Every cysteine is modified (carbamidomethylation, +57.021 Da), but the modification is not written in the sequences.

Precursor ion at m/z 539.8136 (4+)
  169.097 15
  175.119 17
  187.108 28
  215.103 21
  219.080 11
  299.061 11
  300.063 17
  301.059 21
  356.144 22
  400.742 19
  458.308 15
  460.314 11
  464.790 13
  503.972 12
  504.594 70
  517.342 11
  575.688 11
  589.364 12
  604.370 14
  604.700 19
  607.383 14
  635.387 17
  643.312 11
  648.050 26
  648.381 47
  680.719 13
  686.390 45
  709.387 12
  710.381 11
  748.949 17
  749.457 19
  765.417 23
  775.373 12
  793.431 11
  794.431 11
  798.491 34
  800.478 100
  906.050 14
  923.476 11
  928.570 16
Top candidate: VDMSKVNLEVIKPWITKR
Match probability: 0.99
Modifications: none
Molecular formula: C98H166N26O26S
Monoisotopic mass: 2155.2187 Da
Error: +3.0 ppm
Matched intensity: 60%
Taxon: Homo sapiens
Precursor neutral mass: 2155.225 Da
Residues the ladder does not order: S4-K5, N7-L8, E9-I11, P13-W14, I15-K17
Peak assignments: y6 = 800.478; y16+++ iso1 = 648.381; y17+++ = 686.390; y13++ = 798.491; a2 = 187.108; y16+++ = 648.050; b2 = 215.103; y15+++ iso1 = 604.700; y12++ iso1 = 749.457; y6++ = 400.742; y12++ = 748.949; y10++ = 635.387; y1 = 175.119; y7 = 928.570; y15++ = 906.050; y15+++ = 604.370; y7++ = 464.790; y4 = 517.342; b6-NH3 = 643.312; internal-MS = 219.080

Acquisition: Organism: Homo sapiens. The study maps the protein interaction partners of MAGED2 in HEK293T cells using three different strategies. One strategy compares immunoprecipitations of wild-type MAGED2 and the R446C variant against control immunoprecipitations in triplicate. The sample: strain: HEK293T; material: cells. Protease used: trypsin. Fragmented using HCD.